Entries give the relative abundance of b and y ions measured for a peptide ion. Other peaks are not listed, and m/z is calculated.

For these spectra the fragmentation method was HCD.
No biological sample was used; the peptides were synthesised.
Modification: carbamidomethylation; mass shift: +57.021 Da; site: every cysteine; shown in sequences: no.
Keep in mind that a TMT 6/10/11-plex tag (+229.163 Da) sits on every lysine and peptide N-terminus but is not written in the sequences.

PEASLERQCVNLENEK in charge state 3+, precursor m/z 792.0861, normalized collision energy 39
376.276:100 (y1)
456.266:53 (b2)
505.318:30 (y2)
506.785:20 (b7++)
527.303:30 (b3)
570.814:6 (b8++)
614.335:44 (b4)
619.361:63 (y3)
650.829:14 (b9++)
727.419:47 (b5)
748.404:51 (y4)
757.385:32 (b11++)
759.898:25 (y10++)
813.927:9 (b12++)
824.420:4 (y11++)
856.461:54 (b6)
861.488:23 (y5)
878.448:22 (b13++)
880.962:6 (y12++)
924.478:5 (y13++)
935.470:14 (b14++)
959.996:22 (y14++)
975.531:29 (y6)
999.991:9 (b15++)
1012.562:7 (b7)
1024.518:9 (y15++)
1234.630:8 (y8)
1362.688:7 (y9)

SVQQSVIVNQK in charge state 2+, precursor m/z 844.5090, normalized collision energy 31
317.202:41 (b1)
376.276:100 (y1)
416.271:52 (b2)
504.334:31 (y2)
544.329:50 (b3)
618.377:79 (y3)
672.388:51 (b4)
717.446:81 (y4)
759.420:48 (b5)
830.530:73 (y5)
858.488:62 (b6)
929.598:26 (y6)
971.572:86 (b7)
1016.630:52 (y7)
1070.641:63 (b8)
1144.689:34 (y8)
1184.684:22 (b9)
1272.747:35 (y9)
1371.816:11 (y10)

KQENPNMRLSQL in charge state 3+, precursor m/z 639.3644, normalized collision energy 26
132.102:7 (y1)
260.160:7 (y2)
294.218:24 (b1++)
347.193:4 (y3)
358.247:19 (b2++)
422.768:85 (b3++)
479.790:100 (b4++)
528.316:3 (b5++)
585.338:24 (b6++)
587.428:3 (b1)
650.858:13 (b7++)
728.908:4 (b8++)
747.418:3 (y6)
828.966:3 (b10++)
892.996:6 (b11++)
958.514:28 (y8)
1072.557:14 (y9)

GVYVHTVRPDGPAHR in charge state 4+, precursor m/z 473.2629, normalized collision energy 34
175.119:36 (y1)
240.638:3 (y4++)
269.148:3 (y5++)
287.192:2 (b1)
383.215:4 (y3)
386.260:32 (b2)
393.229:12 (b5++)
414.887:32 (y11+++)
443.753:5 (b6++)
447.909:3 (y12+++)
451.921:19 (b10+++)
453.239:7 (y8++)
480.268:4 (y4)
502.264:2 (y13+++)
502.773:18 (y9++)
503.279:10 (b12+++)
526.958:13 (b13+++)
537.289:37 (y5)
549.323:78 (b3)
553.297:100 (y10++)
572.644:4 (b14+++)
621.826:52 (y11++)
648.392:48 (b4)
671.360:6 (y12++)
677.377:5 (b10++)
705.888:4 (b11++)
749.369:5 (y7)
789.933:8 (b13++)

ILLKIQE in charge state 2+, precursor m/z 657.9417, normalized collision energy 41
148.060:1 (y1)
276.119:4 (y2)
343.254:100 (b1)
389.203:1 (y3)
456.338:95 (b2)
463.844:74 (b4++)
520.386:23 (b5++)
569.422:65 (b3)
584.415:41 (b6++)
746.461:33 (y4)
859.545:22 (y5)
926.680:2 (b4)
972.629:30 (y6)

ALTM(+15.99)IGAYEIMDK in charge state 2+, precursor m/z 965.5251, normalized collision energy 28
301.207:37 (b1)
376.276:100 (y1)
414.291:42 (b2)
491.303:18 (y2)
515.339:38 (b3)
622.343:17 (y3)
662.374:16 (b4)
735.427:15 (y4)
775.459:13 (b5)
832.480:4 (b6)
864.470:10 (y5)
903.517:8 (b7)
1027.533:18 (y6)
1066.580:3 (b8)
1098.570:10 (y7)
1155.592:35 (y8)
1195.623:8 (b9)
1268.676:13 (y9)
1308.707:5 (b10)
1415.711:8 (y10)
1439.748:3 (b11)
1516.759:9 (y11)
1554.775:13 (b12)
1629.843:4 (y12)

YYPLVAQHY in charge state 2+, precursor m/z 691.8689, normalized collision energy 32
182.081:1 (y1)
319.140:81 (y2)
393.234:23 (b1)
447.199:5 (y3)
518.236:12 (y4)
556.297:71 (b2)
601.332:14 (b8++)
617.304:4 (y5)
653.350:8 (b3)
766.434:100 (b4)
827.441:7 (y7)
865.502:86 (b5)
936.539:87 (b6)
990.504:3 (y8)
1064.598:98 (b7)

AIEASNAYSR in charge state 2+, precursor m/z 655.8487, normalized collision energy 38
175.119:79 (y1)
262.151:15 (y2)
301.207:100 (b1)
414.291:46 (b2)
425.214:11 (y3)
496.251:11 (y4)
543.334:74 (b3)
610.294:11 (y5)
614.371:38 (b4)
697.326:16 (y6)
701.403:36 (b5)
768.363:61 (y7)
815.446:55 (b6)
886.483:57 (b7)
897.406:45 (y8)
1010.490:40 (y9)
1049.547:12 (b8)
1136.578:19 (b9)

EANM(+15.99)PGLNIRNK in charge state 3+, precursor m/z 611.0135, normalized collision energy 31
323.714:8 (y3++)
359.213:58 (b1)
376.276:47 (y1)
380.256:21 (y4++)
430.250:25 (b2)
437.277:8 (y5++)
490.319:53 (y2)
493.819:4 (y6++)
544.293:53 (b3)
570.856:100 (y8++)
644.374:15 (y9++)
671.361:15 (b10++)
691.328:70 (b4)
701.395:17 (y10++)
728.382:17 (b11++)
736.914:43 (y11++)
845.402:19 (b6)
873.547:6 (y5)
958.487:15 (b7)
1072.529:11 (b8)
1140.705:13 (y8)